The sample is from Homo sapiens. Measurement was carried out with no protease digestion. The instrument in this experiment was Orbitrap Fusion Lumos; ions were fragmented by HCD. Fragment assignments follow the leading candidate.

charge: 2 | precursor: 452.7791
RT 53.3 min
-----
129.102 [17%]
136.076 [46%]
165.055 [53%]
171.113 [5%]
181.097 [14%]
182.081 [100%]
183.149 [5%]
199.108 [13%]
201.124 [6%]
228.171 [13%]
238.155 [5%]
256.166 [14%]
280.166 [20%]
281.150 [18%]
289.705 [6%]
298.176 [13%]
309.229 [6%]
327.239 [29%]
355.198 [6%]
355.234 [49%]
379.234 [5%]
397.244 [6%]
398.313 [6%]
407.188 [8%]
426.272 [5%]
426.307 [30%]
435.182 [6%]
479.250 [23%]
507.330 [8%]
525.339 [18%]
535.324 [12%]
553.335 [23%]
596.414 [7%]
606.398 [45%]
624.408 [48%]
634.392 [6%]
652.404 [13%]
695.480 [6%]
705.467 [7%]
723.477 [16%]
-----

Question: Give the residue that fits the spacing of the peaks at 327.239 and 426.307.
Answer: The distance between the peaks is 99.068, which fits the residue mass of valine (V), 99.068.

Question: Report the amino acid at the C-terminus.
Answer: Y = tyrosine.

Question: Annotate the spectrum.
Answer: immonium Y (136.076), internal PT-28 (171.113), internal PT-18 (181.097), y1 (182.081), internal PT (199.108), internal TV (201.124), b2 (228.171), internal VPT-18 (280.166), y2 (281.150), internal VPT (298.176), b3-18 (309.229), b3 (327.239), internal VVPT (397.244), a4 (398.313), b4 (426.307), y4 (479.250), a6 (596.414), b6-18 (606.398), b6 (624.408), a7 (695.480), b7-18 (705.467), b7 (723.477)

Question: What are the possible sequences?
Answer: VKVVPTVY
Confidence: high, 99%

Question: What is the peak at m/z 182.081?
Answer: m/z 182.081, ion y1, the last residue (Y), charge 1+.

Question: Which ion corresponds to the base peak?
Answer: m/z 182.081 is y1: the last residue (Y), charge 1+.

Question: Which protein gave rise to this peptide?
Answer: Endoplasmic reticulum-Golgi intermediate compartment protein 3 (ERGIC3, Q9Y282), residues 280 to 287.

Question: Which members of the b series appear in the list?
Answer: b2, b3, b4, b6 and b7.